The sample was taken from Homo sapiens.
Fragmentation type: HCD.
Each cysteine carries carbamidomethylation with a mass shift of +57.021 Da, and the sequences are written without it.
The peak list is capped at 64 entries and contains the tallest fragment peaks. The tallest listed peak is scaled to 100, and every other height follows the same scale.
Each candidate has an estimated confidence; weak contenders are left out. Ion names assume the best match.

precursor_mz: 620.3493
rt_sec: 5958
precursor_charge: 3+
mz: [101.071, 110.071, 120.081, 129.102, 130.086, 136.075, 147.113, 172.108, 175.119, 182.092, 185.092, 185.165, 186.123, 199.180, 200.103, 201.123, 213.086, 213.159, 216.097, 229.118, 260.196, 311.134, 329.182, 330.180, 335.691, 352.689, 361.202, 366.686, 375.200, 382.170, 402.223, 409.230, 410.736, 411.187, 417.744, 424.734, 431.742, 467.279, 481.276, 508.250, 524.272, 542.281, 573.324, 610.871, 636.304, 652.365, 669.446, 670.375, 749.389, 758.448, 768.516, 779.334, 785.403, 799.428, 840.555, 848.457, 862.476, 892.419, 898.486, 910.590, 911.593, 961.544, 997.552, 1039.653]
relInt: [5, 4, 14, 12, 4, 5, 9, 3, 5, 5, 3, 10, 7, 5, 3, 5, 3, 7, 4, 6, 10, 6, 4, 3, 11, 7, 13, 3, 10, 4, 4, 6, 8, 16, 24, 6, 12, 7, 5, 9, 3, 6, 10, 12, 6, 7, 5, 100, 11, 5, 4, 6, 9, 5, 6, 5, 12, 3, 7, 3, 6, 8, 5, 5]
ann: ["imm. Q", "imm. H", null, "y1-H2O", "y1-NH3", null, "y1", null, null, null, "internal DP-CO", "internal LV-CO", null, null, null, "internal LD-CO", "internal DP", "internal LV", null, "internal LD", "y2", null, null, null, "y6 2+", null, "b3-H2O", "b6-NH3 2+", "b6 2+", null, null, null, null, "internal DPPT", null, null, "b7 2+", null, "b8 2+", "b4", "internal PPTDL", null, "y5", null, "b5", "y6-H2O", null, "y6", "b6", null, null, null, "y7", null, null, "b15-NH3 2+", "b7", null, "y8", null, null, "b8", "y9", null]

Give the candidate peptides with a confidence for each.
(+42.01)-AKHEQILVLDPPTDLK
Probability: 99%

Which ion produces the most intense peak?
The ion y6 gives the peak at m/z 670.375; it corresponds to the last 6 residues (PPTDLK), charge 1+.

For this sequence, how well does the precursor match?
That is an error of +3.3 ppm, since the calculated m/z is 620.3473.